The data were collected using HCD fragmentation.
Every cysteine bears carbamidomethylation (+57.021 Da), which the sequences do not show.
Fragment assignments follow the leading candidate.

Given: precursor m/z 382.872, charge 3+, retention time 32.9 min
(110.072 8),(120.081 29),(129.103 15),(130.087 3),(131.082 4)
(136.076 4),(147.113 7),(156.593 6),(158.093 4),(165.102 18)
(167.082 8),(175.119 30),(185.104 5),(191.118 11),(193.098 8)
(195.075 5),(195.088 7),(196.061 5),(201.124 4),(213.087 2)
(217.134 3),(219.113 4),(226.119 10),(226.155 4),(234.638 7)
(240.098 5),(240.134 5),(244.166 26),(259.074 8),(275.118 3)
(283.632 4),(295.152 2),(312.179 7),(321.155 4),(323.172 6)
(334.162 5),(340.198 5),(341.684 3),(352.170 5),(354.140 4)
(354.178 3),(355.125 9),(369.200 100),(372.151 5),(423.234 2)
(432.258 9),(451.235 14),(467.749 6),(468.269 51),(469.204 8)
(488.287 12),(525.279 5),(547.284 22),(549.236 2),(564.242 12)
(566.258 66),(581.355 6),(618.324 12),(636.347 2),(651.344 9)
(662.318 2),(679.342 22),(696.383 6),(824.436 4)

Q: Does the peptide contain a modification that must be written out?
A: No modification to report.

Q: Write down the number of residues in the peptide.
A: 10 residues long.

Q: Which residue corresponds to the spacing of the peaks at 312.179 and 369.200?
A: Gap 57.021: glycine (G), residue mass 57.021.

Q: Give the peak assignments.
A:
175.12: y_1
312.18: y_2
156.59: y_2^2
369.20: y_3
185.10: y_3^2
468.27: y_4
234.64: y_4^2
581.36: y_5
696.38: y_6
824.44: y_7
525.28: y_9^2
323.17: b_3
451.24: b_4
566.26: b_5
679.34: b_6
158.09: y_1-NH3
295.15: y_2-NH3
352.17: y_3-NH3
467.75: y_8-H2O^2
549.24: b_5-NH3
662.32: b_6-NH3
423.23: a_4
651.34: a_6
195.09: int. GH
226.12: int. PQ
354.18: int. PQQ
372.15: int. QQD
469.20: int. PQQD
110.07: imm(H)

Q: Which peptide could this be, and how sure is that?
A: {"PPQQDLVGHR": "99%"}

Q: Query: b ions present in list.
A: b3, b4, b5 and b6.

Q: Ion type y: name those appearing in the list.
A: y1, y2, y3, y4, y5, y6, y7 and y9.

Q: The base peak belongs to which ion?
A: The peak at m/z 369.200 is assigned to y_3, which represents the last 3 residues (GHR), charge 1+.

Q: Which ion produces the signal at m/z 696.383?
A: m/z 696.383 represents y_6, namely the last 6 residues (DLVGHR), charge 1+.